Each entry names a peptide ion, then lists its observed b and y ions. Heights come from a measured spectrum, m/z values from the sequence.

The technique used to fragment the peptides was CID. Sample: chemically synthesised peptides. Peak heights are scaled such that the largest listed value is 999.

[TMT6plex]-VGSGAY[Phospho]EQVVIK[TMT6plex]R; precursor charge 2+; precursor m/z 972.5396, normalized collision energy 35
329.239  260 b1
386.260  230 b2
473.292  440 b3
486.332  50 y6^2
530.314  300 b4
532.377  669 y2
550.853  60 y7^2
601.351  270 b5
645.461  759 y3
707.886  50 y9^2
736.397  170 y10^2
744.529  969 y4
779.913  220 y11^2
808.424  639 y12^2
843.598  340 y5
844.380  509 b6
885.484  999 b12^2
1100.699  210 y7
1101.482  390 b8
1200.550  500 b9
1299.618  709 b10
1343.729  130 y8
1412.702  380 b11
1414.766  190 y9
1471.787  330 y10
1558.819  210 y11
1615.841  509 y12
1769.960  470 b12

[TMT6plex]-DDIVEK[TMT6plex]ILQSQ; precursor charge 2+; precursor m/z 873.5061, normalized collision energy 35
345.197  70 b1
460.224  290 b2
573.308  80 b3
579.842  260 b6^2
636.384  260 b7^2
672.377  80 b4
692.926  330 b8^2
701.411  80 y10^2
756.956  999 b9^2
800.472  410 b10^2
801.419  140 b5
945.593  100 y6
1074.636  80 y7
1158.677  60 b6
1173.704  80 y8
1271.761  70 b7
1286.788  150 y9
1384.845  70 b8
1401.815  60 y10

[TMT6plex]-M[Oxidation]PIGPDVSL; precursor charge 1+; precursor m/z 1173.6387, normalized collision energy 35
377.206  100 b1
474.258  10 b2
530.282  30 y5
587.304  270 y6
644.364  110 b4
700.388  10 y7
797.440  999 y8
856.444  669 b6
955.512  400 b7
1042.544  230 b8

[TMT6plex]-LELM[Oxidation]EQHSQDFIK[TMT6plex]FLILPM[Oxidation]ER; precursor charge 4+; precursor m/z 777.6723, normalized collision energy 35
472.297  71 b2
548.250  214 y4
563.792  214 b7^2
585.381  143 b3
607.308  214 b8^2
661.334  214 y5
671.337  71 b9^2
692.040  285 b13^3
696.418  357 y9^2
707.057  285 y15^3
728.851  571 b10^2
732.416  143 b4
741.062  999 b14^3
749.743  143 y16^3
752.960  214 y10^2
802.385  143 b11^2
816.452  642 b16^3
826.494  642 y11^2
854.146  357 b17^3
858.927  143 b12^2
861.459  285 b5
879.464  71 y19^3
884.007  214 y12^2
887.502  143 y7
948.037  285 y13^2
989.518  214 b6
991.553  785 y14^2
1034.570  143 y8
1060.082  285 y15^2

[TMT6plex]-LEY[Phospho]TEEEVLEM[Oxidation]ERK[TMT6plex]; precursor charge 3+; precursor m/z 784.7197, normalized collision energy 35
266.692  579 y2^2
331.213  170 y3^2
343.254  500 b1
376.276  999 y1
404.731  390 y4^2
469.252  160 y5^2
472.297  609 b2
525.794  260 y6^2
532.377  170 y2
575.329  719 y7^2
639.850  609 y8^2
661.419  120 y3
704.371  679 y9^2
715.327  330 b3
768.892  490 y10^2
808.455  110 y4
816.374  250 b4
819.416  190 y11^2
937.497  80 y5
940.931  619 y12^2
945.417  919 b5
988.942  170 b13^2
1005.452  420 y13^2
1050.582  450 y6
1074.459  849 b6
1149.650  80 y7
1203.502  989 b7
1278.693  20 y8
1302.570  460 b8
1415.654  330 b9
1544.697  290 b10
1820.775  70 b12

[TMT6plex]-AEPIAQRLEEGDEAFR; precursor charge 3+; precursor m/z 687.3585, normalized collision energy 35
301.207  50 b1
322.187  20 y2
393.224  110 y3
430.250  170 b2
498.295  100 b7^2
522.267  430 y4
527.303  30 b3
554.837  40 b8^2
611.297  10 y10^2
619.359  240 b9^2
637.294  20 y5
640.387  120 b4
675.326  30 y11^2
694.315  70 y6
711.424  80 b5
712.391  50 b11^2
769.904  999 b12^2
815.913  390 y14^2
823.358  120 y7
834.426  340 b13^2
839.482  40 b6
869.944  280 b14^2
880.434  70 y15^2
943.478  200 b15^2
952.401  430 y8
1065.485  80 y9

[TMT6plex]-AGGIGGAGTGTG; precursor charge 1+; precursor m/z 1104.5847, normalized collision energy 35
358.229  140 b2
392.178  10 y5
415.250  490 b3
520.236  20 y7
528.334  709 b4
577.258  50 y8
585.356  539 b5
642.377  819 b6
690.342  30 y9
713.414  999 b7
747.363  20 y10
770.436  689 b8
804.385  120 y11
871.484  929 b9
928.505  579 b10
1029.553  909 b11

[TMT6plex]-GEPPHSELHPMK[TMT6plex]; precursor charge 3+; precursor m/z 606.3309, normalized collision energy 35
287.192  20 b1
302.688  80 y3^2
371.218  140 y4^2
374.203  140 b5^2
376.276  909 y1
416.234  290 b2
417.719  170 b6^2
427.760  40 y5^2
482.240  999 b7^2
492.281  30 y6^2
507.316  290 y2
513.287  90 b3
535.797  120 y7^2
538.782  839 b8^2
604.369  10 y3
610.340  20 b4
652.853  10 y9^2
655.838  30 b10^2
701.379  330 y10^2
721.358  60 b11^2
741.428  170 y4
747.399  150 b5
765.900  20 y11^2
834.431  50 b6
854.512  40 y5
963.473  150 b7
983.555  10 y6
1070.587  20 y7
1076.557  280 b8
1213.616  20 b9